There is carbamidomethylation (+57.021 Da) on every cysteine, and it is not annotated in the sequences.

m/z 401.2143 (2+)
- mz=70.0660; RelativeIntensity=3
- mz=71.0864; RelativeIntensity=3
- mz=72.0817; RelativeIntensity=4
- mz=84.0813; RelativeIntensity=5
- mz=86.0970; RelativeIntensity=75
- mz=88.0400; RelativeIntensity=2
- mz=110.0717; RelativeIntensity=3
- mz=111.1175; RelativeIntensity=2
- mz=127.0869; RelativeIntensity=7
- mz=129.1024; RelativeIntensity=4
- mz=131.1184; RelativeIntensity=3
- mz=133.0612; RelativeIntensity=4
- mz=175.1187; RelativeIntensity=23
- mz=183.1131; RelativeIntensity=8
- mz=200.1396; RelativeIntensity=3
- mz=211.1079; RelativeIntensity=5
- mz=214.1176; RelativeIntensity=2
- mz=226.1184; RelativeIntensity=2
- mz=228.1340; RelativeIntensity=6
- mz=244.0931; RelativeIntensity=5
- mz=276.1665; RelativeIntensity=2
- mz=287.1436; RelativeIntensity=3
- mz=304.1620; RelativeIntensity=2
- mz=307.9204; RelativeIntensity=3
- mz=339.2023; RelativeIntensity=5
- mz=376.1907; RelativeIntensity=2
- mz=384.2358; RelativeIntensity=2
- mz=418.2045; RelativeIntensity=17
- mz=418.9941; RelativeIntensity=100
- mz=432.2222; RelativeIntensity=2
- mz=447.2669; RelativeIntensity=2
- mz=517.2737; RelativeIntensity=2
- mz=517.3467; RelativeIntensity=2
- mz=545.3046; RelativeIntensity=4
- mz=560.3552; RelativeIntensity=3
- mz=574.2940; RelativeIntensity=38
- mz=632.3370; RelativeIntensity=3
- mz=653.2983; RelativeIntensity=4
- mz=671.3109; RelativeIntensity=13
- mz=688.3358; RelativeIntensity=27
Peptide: LNGVNER [firm, 99%]
PTMs: none; Chemical formula: C32H56N12O12; Intensity explained: 55%; Backbone bonds with an ion: 6 of 6; Observed mass: 800.414 Da; Stretches of unproven order: none
Fragment annotation:
175.1187	y1 +R
304.1620	y2 +E
418.2045	y3 +N
517.2737	y4 +V
574.2940	y5 +G
688.3358	y6 +N
228.1340	b2 +LN
671.3109	y6-NH3
211.1079	b2-NH3
200.1396	a2
214.1176	VN internal
244.0931	NE internal
72.0817	imm. V
86.0970	imm. L/I

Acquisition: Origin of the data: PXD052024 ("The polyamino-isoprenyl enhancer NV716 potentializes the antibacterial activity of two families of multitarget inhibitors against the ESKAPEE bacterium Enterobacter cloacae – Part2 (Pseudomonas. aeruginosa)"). The sample was prepared from Pseudomonas aeruginosa BWHPSA046. Protease for the digest: trypsin. Run on Q Exactive Plus. Fragment m/z values are singly charged equivalents where a charge could be assigned, and as recorded otherwise.